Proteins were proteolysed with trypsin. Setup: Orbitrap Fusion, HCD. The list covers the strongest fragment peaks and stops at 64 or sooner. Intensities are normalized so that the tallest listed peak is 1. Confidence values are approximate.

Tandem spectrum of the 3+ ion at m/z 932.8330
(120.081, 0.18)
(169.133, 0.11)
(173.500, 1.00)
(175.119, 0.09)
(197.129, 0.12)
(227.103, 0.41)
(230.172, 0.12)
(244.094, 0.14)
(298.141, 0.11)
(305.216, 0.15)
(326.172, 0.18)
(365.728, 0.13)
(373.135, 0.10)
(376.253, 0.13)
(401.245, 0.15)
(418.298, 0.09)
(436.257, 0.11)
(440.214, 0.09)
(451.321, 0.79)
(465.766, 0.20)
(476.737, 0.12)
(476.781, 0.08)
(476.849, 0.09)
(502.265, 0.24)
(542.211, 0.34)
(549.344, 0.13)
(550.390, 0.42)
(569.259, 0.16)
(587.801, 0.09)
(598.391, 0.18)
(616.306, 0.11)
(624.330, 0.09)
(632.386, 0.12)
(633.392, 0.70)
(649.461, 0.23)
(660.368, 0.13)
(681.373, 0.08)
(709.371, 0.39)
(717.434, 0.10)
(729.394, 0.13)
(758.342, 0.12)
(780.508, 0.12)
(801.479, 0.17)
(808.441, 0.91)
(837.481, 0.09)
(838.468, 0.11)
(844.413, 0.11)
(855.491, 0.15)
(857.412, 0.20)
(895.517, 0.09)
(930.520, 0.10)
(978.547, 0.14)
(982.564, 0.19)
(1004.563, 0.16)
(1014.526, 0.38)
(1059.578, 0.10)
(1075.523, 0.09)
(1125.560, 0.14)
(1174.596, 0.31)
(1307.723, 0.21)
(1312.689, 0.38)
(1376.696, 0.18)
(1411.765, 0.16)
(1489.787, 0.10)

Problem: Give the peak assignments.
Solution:
451.32 y1
550.39 y2
649.46 y3
780.51 y4
895.52 y5
982.56 y6
1307.72 y9
436.26 b1
549.34 b2
709.37 b3
808.44 b4
1004.56 b6
1376.70 b9
1489.79 b10
681.37 a3
326.17 internal-PEV
373.14 internal-NEE
440.21 internal-PVNE
569.26 internal-PVNEE
305.22 intact tag

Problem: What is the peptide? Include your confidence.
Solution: [TMTpro]-MLC[Carbamidomethyl]VPVNEEIPEVSDMVVK[TMTpro]
Certainty: very strong, 99%
Other possibilities: -